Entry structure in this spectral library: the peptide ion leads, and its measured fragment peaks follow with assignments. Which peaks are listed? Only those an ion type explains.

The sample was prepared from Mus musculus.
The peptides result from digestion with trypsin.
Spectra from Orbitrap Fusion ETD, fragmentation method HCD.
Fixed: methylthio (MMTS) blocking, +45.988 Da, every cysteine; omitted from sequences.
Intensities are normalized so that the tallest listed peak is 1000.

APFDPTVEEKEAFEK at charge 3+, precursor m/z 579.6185
120.081=1000 (imm. F)|129.102=555 (y_1-H2O)|130.086=286 (y_1-NH3)
141.102=310 (a_2)|147.113=561 (y_1)|169.096=146 (b_2)
360.156=277 (internal PFD)|555.940=260 (y_14^3+)|605.303=235 (y_10^2+)
623.308=227 (y_5)|653.832=896 (y_11^2+)|657.327=134 (internal PFDPTV)
711.345=242 (y_12^2+)|751.396=163 (y_6)|784.879=163 (y_13^2+)
880.438=163 (y_7)|1009.488=453 (y_8)|1108.550=185 (y_9)
1306.655=139 (y_11)
Conf.: 0.99

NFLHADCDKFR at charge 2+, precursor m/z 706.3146
120.081=554 (imm. F)|175.119=327 (y_1)|209.104=75 (internal HA)
234.124=502 (a_2)|251.151=133 (internal LH)|262.120=340 (b_2)
375.209=183 (b_3)|450.285=372 (y_3)|519.223=598 (y_8^2+)
548.281=134 (y_4-NH3)|575.767=149 (y_9^2+)|697.816=156 (prec-NH3^2+)
698.322=165 (b_6)|714.314=302 (y_5)|829.342=400 (y_6)
900.380=1000 (y_7)|1037.441=898 (y_8)|1150.536=223 (y_9)
Conf.: 0.99